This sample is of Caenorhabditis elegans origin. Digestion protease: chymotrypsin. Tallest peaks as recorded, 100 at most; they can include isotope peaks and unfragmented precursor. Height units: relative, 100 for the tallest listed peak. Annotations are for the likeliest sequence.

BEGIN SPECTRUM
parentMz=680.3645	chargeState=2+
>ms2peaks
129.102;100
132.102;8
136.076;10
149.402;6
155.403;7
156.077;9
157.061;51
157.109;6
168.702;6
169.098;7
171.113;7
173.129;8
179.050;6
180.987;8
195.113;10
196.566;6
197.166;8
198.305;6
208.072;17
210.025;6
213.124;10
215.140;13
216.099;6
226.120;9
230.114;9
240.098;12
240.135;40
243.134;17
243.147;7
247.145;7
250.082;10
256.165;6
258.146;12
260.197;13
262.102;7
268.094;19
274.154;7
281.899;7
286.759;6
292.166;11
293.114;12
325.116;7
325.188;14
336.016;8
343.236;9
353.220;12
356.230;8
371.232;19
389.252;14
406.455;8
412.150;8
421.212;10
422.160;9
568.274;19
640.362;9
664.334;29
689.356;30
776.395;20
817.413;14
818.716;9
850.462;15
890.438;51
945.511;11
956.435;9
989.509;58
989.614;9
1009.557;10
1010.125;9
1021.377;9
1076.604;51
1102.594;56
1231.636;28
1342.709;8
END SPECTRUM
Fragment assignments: 989.509 is y9 | 1102.594 is y10 | 890.438 is y8 | 240.135 is b2-H2O | 689.356 is y6 | 1231.636 is y11 | 776.395 is y7 | 371.232 is b3 | 389.252 is y3 | 215.140 is y2-H2O | 353.220 is b3-H2O | 258.146 is b2 | 343.236 is a3 | 132.102 is y1
Assignment: KEIVNSNADRTL
Est. probability: 0.99
Next best: none
Precursor mass error: -0.7 ppm; Explained intensity: 33%; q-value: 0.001; Protein match: RNA helicase (ddx-27, Q95XM9); Taxon: Caenorhabditis elegans; Measured neutral mass: 1358.714 Da; Residues the ladder does not order: N7-D9, R10-T11